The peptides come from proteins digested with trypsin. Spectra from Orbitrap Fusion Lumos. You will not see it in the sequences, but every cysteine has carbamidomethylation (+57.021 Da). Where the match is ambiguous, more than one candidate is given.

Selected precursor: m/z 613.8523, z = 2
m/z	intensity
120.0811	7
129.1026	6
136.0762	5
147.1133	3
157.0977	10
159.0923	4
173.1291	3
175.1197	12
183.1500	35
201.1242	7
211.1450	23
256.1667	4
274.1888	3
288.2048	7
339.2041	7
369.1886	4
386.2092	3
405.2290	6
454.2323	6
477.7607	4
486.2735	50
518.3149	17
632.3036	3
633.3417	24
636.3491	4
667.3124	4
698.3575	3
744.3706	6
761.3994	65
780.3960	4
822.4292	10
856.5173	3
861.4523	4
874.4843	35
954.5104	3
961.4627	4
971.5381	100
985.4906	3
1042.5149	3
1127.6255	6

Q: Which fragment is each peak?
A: [(129.1026, "a2"), (157.0977, "b2"), (175.1197, "y1"), (183.1500, "internal PL-CO"), (211.1450, "internal PL"), (256.1667, "b3"), (274.1888, "y2"), (339.2041, "internal PLQ"), (405.2290, "y3"), (454.2323, "internal PLQD"), (477.7607, "y8-NH3++"), (486.2735, "y8++"), (518.3149, "y4"), (633.3417, "y5"), (698.3575, "internal PLQDLM"), (744.3706, "y6-NH3"), (761.3994, "y6"), (874.4843, "y7"), (954.5104, "y8-NH3"), (971.5381, "y8"), (1127.6255, "y10")]

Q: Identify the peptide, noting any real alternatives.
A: VGVPLQDLMVR
Confidence in the match: confident, 99%
Alternative assignments: none
Likely co-fragmented peptide: GGAGYWNSLFR, 2+, precursor 614.30. Ions: y5 636.3491, y6 822.4292, y7 985.4906, y8 1042.5149